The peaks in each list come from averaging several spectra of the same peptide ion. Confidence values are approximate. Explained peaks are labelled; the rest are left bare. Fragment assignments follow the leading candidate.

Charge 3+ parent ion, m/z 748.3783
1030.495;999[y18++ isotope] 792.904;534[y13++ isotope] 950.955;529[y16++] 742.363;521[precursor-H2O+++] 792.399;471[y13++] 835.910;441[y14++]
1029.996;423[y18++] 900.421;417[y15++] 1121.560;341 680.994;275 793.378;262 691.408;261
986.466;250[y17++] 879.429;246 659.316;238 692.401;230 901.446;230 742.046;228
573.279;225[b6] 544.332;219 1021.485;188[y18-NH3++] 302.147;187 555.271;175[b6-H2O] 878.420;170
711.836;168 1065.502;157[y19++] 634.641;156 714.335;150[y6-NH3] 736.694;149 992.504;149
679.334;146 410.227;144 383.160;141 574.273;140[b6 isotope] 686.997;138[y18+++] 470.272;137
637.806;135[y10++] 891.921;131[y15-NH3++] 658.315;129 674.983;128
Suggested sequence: LASATESPVLQWTQGHQFSR
Chance of being right: 0.90
Modified residues: none
Calculated mass: 2242.1131 Da
Backbone bonds with an ion: 8 of 19

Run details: Species: Zea mays. Fragmentation technique: CID.